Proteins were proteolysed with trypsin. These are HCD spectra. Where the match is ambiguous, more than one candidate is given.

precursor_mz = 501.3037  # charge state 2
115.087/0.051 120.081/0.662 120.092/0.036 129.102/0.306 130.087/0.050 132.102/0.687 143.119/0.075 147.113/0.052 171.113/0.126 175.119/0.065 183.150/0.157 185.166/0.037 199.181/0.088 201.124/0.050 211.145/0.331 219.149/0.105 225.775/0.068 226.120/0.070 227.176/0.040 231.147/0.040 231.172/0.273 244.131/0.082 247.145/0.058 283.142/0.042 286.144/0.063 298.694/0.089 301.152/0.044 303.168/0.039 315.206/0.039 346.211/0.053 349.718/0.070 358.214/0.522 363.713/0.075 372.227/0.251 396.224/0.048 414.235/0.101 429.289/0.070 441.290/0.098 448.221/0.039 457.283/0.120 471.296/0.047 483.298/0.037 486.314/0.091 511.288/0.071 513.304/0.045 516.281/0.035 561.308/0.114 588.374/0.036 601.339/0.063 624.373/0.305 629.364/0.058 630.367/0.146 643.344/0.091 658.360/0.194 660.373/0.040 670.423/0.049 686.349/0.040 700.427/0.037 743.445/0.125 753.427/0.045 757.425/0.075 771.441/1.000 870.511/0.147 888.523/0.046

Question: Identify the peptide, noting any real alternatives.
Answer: LGDKPLFVL [firm]

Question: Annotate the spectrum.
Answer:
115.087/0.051 [n/a] 120.081/0.662 [imm F] 120.092/0.036 [n/a] 129.102/0.306 [n/a] 130.087/0.050 [n/a] 132.102/0.687 [y1] 143.119/0.075 [a2] 147.113/0.052 [n/a] 171.113/0.126 [b2] 175.119/0.065 [n/a] 183.150/0.157 [PL-CO internal] 185.166/0.037 [n/a] 199.181/0.088 [n/a] 201.124/0.050 [n/a] 211.145/0.331 [PL internal] 219.149/0.105 [n/a] 225.775/0.068 [n/a] 226.120/0.070 [n/a] 227.176/0.040 [n/a] 231.147/0.040 [n/a] 231.172/0.273 [y2] 244.131/0.082 [DK internal] 247.145/0.058 [b5-H2O++] 283.142/0.042 [n/a] 286.144/0.063 [b3] 298.694/0.089 [n/a] 301.152/0.044 [GDK internal] 303.168/0.039 [n/a] 315.206/0.039 [n/a] 346.211/0.053 [n/a] 349.718/0.070 [n/a] 358.214/0.522 [PLF internal] 363.713/0.075 [n/a] 372.227/0.251 [n/a] 396.224/0.048 [b4-H2O] 414.235/0.101 [b4] 429.289/0.070 [n/a] 441.290/0.098 [n/a] 448.221/0.039 [n/a] 457.283/0.120 [PLFV internal] 471.296/0.047 [n/a] 483.298/0.037 [n/a] 486.314/0.091 [n/a] 511.288/0.071 [b5] 513.304/0.045 [n/a] 516.281/0.035 [n/a] 561.308/0.114 [n/a] 588.374/0.036 [y5] 601.339/0.063 [n/a] 624.373/0.305 [b6] 629.364/0.058 [n/a] 630.367/0.146 [n/a] 643.344/0.091 [n/a] 658.360/0.194 [n/a] 660.373/0.040 [n/a] 670.423/0.049 [n/a] 686.349/0.040 [n/a] 700.427/0.037 [n/a] 743.445/0.125 [a7] 753.427/0.045 [b7-H2O] 757.425/0.075 [n/a] 771.441/1.000 [b7] 870.511/0.147 [b8] 888.523/0.046 [y8]

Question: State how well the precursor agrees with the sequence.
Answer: That is an error of -2.9 ppm, since the calculated m/z is 501.3051.